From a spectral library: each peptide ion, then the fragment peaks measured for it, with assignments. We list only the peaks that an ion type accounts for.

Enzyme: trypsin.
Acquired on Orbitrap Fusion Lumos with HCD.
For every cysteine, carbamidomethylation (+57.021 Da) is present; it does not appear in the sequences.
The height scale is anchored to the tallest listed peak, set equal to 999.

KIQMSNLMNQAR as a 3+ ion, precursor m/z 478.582
175.118 | 168 [y1]
242.149 | 125 [internal IQ]
243.108 | 49 [internal NQ]
246.155 | 88 [y2]
370.244 | 75 [b3]
374.214 | 122 [y3]
471.230 | 201 [y4-NH3]
488.256 | 999 [y4]
501.285 | 72 [b4]
570.303 | 39 [b5-H2O]
602.270 | 89 [y5-NH3]
619.296 | 522 [y5]
685.332 | 158 [b6-NH3]
702.358 | 340 [b6]
732.379 | 67 [y6]
787.447 | 68 [a7]
798.416 | 76 [b7-NH3]
815.442 | 220 [b7]
ID confidence: high

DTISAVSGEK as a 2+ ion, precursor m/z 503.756
129.102 | 176 [y1-H2O]
147.113 | 129 [y1]
189.087 | 299 [a2]
199.071 | 75 [b2-H2O]
217.081 | 219 [b2]
312.155 | 130 [b3-H2O]
420.208 | 196 [y4]
519.276 | 150 [y5]
590.314 | 205 [y6]
677.346 | 999 [y7]
790.429 | 414 [y8]
ID confidence: high

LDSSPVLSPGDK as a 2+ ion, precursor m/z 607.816
129.102 | 170 [y1-H2O]
130.086 | 108 [y1-NH3]
147.112 | 116 [y1]
201.123 | 323 [a2]
229.118 | 308 [b2]
298.139 | 102 [b3-H2O]
316.150 | 192 [b3]
385.171 | 147 [b4-H2O]
406.730 | 115 [y8++]
416.213 | 450 [y4]
503.247 | 253 [y5]
616.330 | 167 [y6]
812.450 | 999 [y8]
986.515 | 335 [y10]
1101.534 | 151 [y11]
ID confidence: high